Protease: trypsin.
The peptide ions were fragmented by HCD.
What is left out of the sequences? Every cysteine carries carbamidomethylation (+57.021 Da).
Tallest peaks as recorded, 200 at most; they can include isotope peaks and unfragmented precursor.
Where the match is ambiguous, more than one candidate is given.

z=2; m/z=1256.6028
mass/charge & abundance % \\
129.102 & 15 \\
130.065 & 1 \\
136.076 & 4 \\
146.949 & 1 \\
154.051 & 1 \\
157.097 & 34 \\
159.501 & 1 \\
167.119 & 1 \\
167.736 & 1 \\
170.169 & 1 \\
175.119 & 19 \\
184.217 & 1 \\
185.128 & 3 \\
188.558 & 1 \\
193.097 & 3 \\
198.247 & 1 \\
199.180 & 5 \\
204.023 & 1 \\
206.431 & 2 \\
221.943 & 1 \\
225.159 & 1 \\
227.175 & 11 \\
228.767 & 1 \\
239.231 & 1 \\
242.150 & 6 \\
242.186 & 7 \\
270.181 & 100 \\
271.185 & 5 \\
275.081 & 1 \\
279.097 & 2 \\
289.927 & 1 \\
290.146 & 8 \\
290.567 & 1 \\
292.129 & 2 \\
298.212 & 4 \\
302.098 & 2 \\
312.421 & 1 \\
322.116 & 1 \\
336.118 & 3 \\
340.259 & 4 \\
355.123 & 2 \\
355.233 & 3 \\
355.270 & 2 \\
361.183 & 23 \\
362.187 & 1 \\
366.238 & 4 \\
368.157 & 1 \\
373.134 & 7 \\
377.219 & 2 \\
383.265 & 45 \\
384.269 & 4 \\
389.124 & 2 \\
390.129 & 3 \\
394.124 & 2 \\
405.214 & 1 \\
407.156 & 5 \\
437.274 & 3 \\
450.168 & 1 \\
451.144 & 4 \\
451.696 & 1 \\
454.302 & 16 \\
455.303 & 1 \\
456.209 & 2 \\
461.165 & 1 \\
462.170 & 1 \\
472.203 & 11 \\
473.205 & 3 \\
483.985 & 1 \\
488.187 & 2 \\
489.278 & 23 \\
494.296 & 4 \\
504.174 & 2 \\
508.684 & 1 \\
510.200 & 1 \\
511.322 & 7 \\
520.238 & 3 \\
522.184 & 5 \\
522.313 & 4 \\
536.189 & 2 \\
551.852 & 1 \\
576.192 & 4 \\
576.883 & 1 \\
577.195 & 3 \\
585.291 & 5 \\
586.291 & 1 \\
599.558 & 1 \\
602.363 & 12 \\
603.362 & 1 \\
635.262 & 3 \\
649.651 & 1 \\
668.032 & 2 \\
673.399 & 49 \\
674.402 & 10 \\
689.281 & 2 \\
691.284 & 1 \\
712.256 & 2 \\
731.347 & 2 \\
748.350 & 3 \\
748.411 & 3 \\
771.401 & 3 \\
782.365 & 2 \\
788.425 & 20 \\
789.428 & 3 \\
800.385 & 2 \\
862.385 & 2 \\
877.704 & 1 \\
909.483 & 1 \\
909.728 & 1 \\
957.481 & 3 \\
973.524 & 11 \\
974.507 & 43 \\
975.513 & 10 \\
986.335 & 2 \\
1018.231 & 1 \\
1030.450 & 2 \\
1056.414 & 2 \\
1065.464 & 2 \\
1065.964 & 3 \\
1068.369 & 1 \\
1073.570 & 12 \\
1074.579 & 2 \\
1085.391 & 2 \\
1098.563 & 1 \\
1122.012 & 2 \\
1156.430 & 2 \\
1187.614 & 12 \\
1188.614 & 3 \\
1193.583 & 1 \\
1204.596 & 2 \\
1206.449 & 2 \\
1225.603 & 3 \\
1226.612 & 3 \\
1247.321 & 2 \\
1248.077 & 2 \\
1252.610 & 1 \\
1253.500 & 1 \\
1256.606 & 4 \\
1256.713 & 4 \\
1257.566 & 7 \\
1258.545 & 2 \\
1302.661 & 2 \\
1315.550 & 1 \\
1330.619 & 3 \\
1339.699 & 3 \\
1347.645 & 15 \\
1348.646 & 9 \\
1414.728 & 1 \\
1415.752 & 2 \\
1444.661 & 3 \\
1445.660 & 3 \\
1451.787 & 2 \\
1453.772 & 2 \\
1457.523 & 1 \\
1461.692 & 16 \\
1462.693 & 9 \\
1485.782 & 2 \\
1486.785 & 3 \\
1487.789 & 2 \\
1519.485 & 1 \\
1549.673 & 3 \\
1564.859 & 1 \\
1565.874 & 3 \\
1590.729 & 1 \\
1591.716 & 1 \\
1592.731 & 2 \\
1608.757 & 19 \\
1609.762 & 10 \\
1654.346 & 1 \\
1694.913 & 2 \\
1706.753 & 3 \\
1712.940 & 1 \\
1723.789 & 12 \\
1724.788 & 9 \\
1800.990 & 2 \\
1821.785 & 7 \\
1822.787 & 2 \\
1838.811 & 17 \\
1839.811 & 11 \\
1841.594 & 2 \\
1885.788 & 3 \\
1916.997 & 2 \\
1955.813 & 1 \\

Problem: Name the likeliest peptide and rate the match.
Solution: [Carbamyl]-LLLAGYDDFNCNVWDALKADR (almost certain, 99%)

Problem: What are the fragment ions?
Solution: a1 (129.102), immonium Y (136.076), b1 (157.097), y1 (175.119), int(LA) (185.128), int(LL-CO) (199.180), int(LL) (227.175), int(LAG) (242.150), a2 (242.186), b2 (270.181), b2 isotope (271.185), int(NC) (275.081), int(YD) (279.097), y2 (290.146), int(AGY) (292.129), int(LLA) (298.212), int(GYD) (336.118), int(LLAG) (355.233), a3 (355.270), y3 (361.183), y3 isotope (362.187), b3 (383.265), b3 isotope (384.269), int(NCN) (389.124), int(YDD) (394.124), int(LAGY) (405.214), int(AGYD) (407.156), int(GYDD) (451.144), b4 (454.302), b4 isotope (455.303), y4 (489.278), b5 (511.322), int(FNCN) (536.189), y5 (602.363), y5 isotope (603.362), y6 (673.399), y6 isotope (674.402), y12++ (731.347), b7-H2O (771.401), y7 (788.425), y7 isotope (789.428), y8-NH3 (957.481), y8 (974.507), y8 isotope (975.513), y18++ (1065.464), y18++ isotope (1065.964), y9 (1073.570), y9 isotope (1074.579), y19++ (1122.012), y10 (1187.614), y10 isotope (1188.614), precursor-NH3++ (1248.077), precursor++ (1256.606), y11-NH3 (1330.619), y11 (1347.645), y11 isotope (1348.646), y12-NH3 (1444.661), y12-NH3 isotope (1445.660), y12 (1461.692), y12 isotope (1462.693), y13 (1608.757), y13 isotope (1609.762), b14-H2O (1706.753), y14 (1723.789), y14 isotope (1724.788), b15-H2O (1821.785), b15-H2O isotope (1822.787), y15 (1838.811), y15 isotope (1839.811)

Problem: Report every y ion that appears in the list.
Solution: y1, y2, y3, y4, y5, y6, y7, y8, y9, y10, y11, y12, y13, y14, y15, y18 and y19.

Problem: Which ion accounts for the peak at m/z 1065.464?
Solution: Assignment for m/z 1065.464: y18++, i.e. the last 18 residues (AGYDDFNCNVWDALKADR), charge 2+.